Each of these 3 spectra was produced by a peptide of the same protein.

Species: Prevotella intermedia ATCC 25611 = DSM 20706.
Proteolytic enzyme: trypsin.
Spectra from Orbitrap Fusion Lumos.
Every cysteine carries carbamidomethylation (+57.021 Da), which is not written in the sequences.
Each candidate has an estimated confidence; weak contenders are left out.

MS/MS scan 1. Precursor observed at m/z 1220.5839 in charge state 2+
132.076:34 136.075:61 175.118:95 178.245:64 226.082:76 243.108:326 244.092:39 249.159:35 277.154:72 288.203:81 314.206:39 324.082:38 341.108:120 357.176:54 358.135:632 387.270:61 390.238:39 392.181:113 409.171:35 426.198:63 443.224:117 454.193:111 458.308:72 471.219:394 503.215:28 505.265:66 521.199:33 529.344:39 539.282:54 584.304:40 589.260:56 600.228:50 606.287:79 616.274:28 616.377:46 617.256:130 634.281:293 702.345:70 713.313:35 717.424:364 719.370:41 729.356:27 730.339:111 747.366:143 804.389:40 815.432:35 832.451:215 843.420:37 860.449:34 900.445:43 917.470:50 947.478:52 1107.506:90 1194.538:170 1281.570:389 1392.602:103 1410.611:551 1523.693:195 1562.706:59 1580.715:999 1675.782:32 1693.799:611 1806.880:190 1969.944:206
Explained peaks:
1580.72,y15+
358.14,b3+
1693.80,y16+
1410.61,y13+
471.22,b4+
1281.57,y12+
717.42,y7+
243.11,b2+
634.28,b5+
832.45,y8+
1969.94,y18+
1523.69,y14+
1806.88,y17+
1194.54,y11+
747.37,b6+
617.26,b5-NH3+
341.11,b3-NH3+
443.22,a4+
392.18,int DIY
730.34,b6-NH3+
454.19,b4-NH3+
1392.60,y13-H2O+
175.12,y1+
1107.51,y10+
288.20,y2+
606.29,a5+
226.08,b2-NH3+
458.31,y4+
277.15,int IY
505.27,int DIYI
387.27,y3+
136.08,imm. Y
1562.71,y15-H2O+
589.26,y11-NH3++
357.18,int QDI
947.48,y9+
917.47,b8+
616.38,y6+
900.45,b8-NH3+
719.37,a6+
244.09,int QD
390.24,int IYI
529.34,y5+
843.42,b7-NH3+
249.16,int IY-CO
860.45,b7+
1675.78,y16-H2O+
616.27,b5-H2O+
729.36,b6-H2O+
Sequence: NQDIYILGIESSCDDTSAAVLR
Estimated confidence: 99%

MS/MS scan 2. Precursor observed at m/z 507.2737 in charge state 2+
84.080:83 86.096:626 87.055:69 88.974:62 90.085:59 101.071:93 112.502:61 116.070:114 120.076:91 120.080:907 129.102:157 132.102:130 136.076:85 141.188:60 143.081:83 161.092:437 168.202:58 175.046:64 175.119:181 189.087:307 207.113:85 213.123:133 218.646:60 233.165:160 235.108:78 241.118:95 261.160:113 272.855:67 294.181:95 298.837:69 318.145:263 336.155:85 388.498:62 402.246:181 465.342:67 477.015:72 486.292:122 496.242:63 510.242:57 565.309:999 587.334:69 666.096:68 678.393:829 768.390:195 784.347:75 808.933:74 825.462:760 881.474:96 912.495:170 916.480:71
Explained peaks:
565.31,y4+
120.08,imm. F
678.39,y5+
825.46,y6+
86.10,imm. L/I
161.09,a2+
189.09,b2+
318.15,b3-H2O+
175.12,y1+
402.25,y3+
912.50,y7+
233.17,int FL-CO
261.16,int FL
207.11,int SF-CO
136.08,imm. Y
336.16,b3+
235.11,int SF
87.06,imm. N
Sequence: TSFLYNLR
Estimated confidence: 99%

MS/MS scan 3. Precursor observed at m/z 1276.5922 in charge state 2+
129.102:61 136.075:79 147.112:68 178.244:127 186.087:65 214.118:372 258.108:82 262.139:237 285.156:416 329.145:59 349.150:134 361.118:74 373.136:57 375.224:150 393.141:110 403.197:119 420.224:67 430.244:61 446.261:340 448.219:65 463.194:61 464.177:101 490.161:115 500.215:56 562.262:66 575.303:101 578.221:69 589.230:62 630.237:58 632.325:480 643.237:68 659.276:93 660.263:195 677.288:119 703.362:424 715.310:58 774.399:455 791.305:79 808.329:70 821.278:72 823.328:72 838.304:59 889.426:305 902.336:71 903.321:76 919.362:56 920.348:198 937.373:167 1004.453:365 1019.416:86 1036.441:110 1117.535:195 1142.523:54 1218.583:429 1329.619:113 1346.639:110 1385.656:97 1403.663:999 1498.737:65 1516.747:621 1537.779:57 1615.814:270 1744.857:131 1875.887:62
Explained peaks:
1403.66,y14+
1516.75,y15+
632.33,y6+
774.40,y8+
1218.58,y12+
703.36,y7+
285.16,b3+
214.12,b2+
1004.45,y10+
446.26,y4+
889.43,y9+
1615.81,y16+
262.14,y2+
920.35,b8-NH3+
1117.54,y11+
660.26,b6-NH3+
937.37,b8+
375.22,y3+
349.15,int NAY
1744.86,y17+
677.29,b6+
490.16,int NDME
1329.62,y13-NH3+
1036.44,b9+
1346.64,y13+
393.14,int YND
464.18,int AYND
575.30,y5+
1385.66,y14-H2O+
659.28,b6-H2O+
1019.42,b9-NH3+
258.11,int DAA
791.31,b7-NH3+
136.08,imm. Y
361.12,int NDM
808.33,b7+
147.11,y1+
420.22,a4+
562.26,b5+
186.09,int NA
1498.74,y15-H2O+
448.22,b4+
1875.89,y18+
463.19,int NAYN
129.10,y1-H2O+
329.15,int AAGE
373.14,int DDAA
919.36,b8-H2O+
Sequence: VNAYNDMEVLGQTIDDAAGEAIDK
Estimated confidence: 99%

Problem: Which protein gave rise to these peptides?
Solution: tRNA N6-adenosine threonylcarbamoyltransferase (tsaD, A0A1P8JN49).

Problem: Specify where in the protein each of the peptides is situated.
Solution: NQDIYILGIESSCDDTSAAVLR (4-25), VNAYNDMEVLGQTIDDAAGEAIDK (154-177), TSFLYNLR (223-230).

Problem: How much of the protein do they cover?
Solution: 54 of its 344 residues (16%).